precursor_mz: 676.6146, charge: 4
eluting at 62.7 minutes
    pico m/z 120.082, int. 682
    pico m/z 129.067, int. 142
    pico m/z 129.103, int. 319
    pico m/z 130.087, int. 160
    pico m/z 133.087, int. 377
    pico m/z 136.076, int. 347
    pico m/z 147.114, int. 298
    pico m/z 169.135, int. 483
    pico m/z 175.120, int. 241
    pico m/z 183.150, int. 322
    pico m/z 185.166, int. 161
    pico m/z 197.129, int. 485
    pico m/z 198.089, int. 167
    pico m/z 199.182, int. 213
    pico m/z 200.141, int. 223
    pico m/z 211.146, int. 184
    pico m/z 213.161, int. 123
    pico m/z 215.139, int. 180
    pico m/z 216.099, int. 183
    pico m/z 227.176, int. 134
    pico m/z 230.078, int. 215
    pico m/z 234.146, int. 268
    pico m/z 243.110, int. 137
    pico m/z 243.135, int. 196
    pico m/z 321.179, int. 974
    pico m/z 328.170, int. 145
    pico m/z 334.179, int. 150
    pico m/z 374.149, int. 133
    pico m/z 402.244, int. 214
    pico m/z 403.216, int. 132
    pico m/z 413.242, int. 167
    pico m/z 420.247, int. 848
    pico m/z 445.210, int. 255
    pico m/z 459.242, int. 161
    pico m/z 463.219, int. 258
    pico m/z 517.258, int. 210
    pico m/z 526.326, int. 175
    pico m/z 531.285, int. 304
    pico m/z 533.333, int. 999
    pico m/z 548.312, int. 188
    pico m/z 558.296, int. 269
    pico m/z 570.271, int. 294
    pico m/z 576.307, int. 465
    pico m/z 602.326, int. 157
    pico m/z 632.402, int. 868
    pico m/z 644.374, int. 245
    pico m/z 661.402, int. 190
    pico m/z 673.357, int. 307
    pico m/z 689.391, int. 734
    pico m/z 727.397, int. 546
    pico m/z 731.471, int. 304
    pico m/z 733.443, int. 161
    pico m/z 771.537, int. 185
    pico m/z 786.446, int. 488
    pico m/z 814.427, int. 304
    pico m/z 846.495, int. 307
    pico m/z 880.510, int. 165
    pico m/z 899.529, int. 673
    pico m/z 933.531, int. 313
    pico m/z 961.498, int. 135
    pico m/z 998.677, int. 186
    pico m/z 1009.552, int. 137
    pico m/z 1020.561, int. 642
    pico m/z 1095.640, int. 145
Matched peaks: 129.103 (y_1-H2O) | 130.087 (y_1-NH3) | 136.076 (imm(Y)) | 147.114 (y_1) | 169.135 (int PV-CO) | 183.150 (int LP-CO) | 185.166 (int VI-CO) | 197.129 (int PV) | 198.089 (int QS-H2O) | 199.182 (int IL-CO) | 211.146 (int LP) | 213.161 (int VI) | 215.139 (int IE-CO) | 216.099 (int QS) | 227.176 (int IL) | 234.146 (y_2) | 243.110 (int GGQ) | 243.135 (int IE) | 321.179 (y_3) | 328.170 (int PVM) | 334.179 (b_3) | 374.149 (int MGGQ) | 413.242 (int GIEI) | 420.247 (y_4) | 445.210 (b_4-H2O) | 463.219 (b_4) | 533.333 (y_5) | 548.312 (a_5) | 558.296 (b_5-H2O) | 570.271 (int PVMGGQ) | 576.307 (b_5) | 632.402 (y_6) | 673.357 (y_13-H2O++) | 689.391 (b_6) | 731.471 (y_7) | 786.446 (b_7) | 846.495 (y_8) | 899.529 (b_8) | 933.531 (y_9) | 1020.561 (y_10)
Candidate sequences:
#1 YGIEILPLPVMGGQSQSSDVVIVSSK (0.99)
From protein: Protein OS-9 (OS9, Q13438)
Species: Homo sapiens
Stretches of unproven order: Y1-I3, P9-Q16

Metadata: Organism: Homo sapiens. Proteins were subjected to digestion with trypsin. Fragment ions were generated by HCD.